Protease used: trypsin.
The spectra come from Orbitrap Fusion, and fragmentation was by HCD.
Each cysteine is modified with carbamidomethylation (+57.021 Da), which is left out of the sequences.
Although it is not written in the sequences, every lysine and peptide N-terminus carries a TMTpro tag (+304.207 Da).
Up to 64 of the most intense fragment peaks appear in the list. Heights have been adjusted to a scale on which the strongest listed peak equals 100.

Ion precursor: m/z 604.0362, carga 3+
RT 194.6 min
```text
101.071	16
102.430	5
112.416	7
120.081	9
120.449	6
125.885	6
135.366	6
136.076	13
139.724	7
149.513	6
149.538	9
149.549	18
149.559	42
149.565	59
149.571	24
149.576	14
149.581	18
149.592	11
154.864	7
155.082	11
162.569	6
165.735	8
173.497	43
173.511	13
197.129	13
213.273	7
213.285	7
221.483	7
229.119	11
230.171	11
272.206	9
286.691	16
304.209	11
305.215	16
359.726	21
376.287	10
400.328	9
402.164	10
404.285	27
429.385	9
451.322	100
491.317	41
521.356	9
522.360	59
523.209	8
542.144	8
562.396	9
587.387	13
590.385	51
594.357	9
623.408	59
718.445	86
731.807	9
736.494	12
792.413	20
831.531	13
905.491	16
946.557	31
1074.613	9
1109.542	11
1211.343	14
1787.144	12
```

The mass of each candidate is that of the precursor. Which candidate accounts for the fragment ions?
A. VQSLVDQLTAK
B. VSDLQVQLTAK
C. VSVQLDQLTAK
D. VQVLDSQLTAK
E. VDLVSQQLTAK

Option C: VSVQLDQLTAK. Matching the b and y ions to the spectrum gives 8 for A, 8 for B, 11 for C, 7 for D and 7 for E.

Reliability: 99%
Peak identities: y1 at 451.322; y2 at 522.360; y3 at 623.408; y4 at 736.494; b1 at 404.285; b2 at 491.317; b3 at 590.385; b4 at 718.445; b5 at 831.531; b6 at 946.557; b7 at 1074.613; a1 at 376.287; a3 at 562.396; internal LD at 229.119; Q immonium at 101.071; cleaved tag at 305.215